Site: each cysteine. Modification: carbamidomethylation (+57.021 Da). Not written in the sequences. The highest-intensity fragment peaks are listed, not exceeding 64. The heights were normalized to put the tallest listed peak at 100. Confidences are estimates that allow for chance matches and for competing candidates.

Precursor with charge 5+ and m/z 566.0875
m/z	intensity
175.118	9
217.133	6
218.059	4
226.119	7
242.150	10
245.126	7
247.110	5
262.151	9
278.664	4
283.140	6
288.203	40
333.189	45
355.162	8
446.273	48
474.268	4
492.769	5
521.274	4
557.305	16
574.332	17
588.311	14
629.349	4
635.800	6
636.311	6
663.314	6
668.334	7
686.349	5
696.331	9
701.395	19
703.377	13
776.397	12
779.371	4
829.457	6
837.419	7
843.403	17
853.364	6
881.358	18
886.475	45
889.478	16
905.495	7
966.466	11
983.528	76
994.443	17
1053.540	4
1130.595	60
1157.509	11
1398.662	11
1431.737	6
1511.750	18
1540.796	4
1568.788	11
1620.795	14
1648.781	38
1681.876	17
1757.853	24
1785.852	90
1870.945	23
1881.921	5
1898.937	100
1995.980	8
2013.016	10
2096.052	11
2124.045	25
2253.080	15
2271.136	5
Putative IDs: {"GCGPEKDHLYLQLHHLPQEQLASR": "99%"}
Mods: only the fixed ones
Formula: C123H192N38O37S
Monoisotopic mass: 2825.4031 Da
Intensity explained: 59%
Cleavages seen: 17 of 23
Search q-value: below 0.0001
Protein match: succinate dehydrogenase (g.20517, A0A1B6EZ12)
Protein positions: 17-40
Neutral mass: 2825.401 Da
Ions assigned: {"1898.94": "b16", "1785.85": "b15", "446.27": "y4", "333.19": "y3", "1648.78": "b14", "2124.05": "b18", "1757.85": "a15", "1870.95": "a16", "1511.75": "b13", "881.36": "b8", "574.33": "y5", "994.44": "b9", "557.31": "y14^3", "2253.08": "b19", "1620.80": "a14", "703.38": "y6", "1398.66": "b12", "1157.51": "b10", "2096.05": "a18", "242.15": "internal LQ", "175.12": "y1", "262.15": "y2", "1995.98": "b17", "355.16": "internal PQE", "245.13": "y2-NH3", "226.12": "internal PQ", "853.36": "a8", "635.80": "b11^2", "686.35": "y6-NH3", "1881.92": "b16-NH3", "218.06": "b2", "278.66": "y5-H2O^2", "1053.54": "b18-H2O^2"}
Another precursor seems to contribute: FPGQLNADLR (2+), giving y2 288.20, y4 474.27, y5 588.31, y6 701.40, y7 829.46, b8 843.40, y8 886.48, y9 983.53

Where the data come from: Spermatostyles microdissected from seminal vesicles, sperm removed, solubilised in Laemmli buffer, separated by SDS-PAGE into 4 slices, in-gel trypsin digestion; nanoLC C18 90 min gradient on Orbitrap Fusion Lumos, data-dependent top-20 CID MS/MS. Proteins were cut into peptides with trypsin. Measurements were performed with Orbitrap Fusion Lumos as the instrument.